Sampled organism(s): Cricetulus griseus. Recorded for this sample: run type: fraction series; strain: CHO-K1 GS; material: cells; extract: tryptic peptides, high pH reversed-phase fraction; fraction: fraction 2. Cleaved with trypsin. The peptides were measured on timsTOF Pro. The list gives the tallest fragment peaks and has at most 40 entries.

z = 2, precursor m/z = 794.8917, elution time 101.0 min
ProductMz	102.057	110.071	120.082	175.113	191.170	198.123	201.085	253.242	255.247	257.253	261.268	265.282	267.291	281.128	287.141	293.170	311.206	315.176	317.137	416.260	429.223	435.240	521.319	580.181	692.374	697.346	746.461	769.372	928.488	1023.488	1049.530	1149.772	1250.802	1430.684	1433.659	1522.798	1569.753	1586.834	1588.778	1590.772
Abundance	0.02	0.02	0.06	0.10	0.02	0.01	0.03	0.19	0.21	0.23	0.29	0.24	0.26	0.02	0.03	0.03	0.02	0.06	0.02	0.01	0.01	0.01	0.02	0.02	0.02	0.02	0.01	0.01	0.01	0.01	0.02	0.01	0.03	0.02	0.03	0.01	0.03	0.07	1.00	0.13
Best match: (+304.21)-TC(+57.02)MAEFEQLR (0.90)
Mods: a TMTpro tag on the N-terminus and carbamidomethylation on C2
Chemical formula: C61[13C]7H110N16[15N]2O21S2
Error: -1.3 ppm
Matched intensity: 33%
Cleavages seen: 4 of 9
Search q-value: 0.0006
From protein: Telomere length regulation protein TEL2 homolog (Telo2, A0A9J7GCU1)
Protein positions: 589-598
Organism: Cricetulus griseus
Ions assigned:
* 1588.778 = precursor
* 120.082 = immonium F
* 697.346 = b3
* 692.374 = y5
* 416.260 = y3
* 1023.488 = y8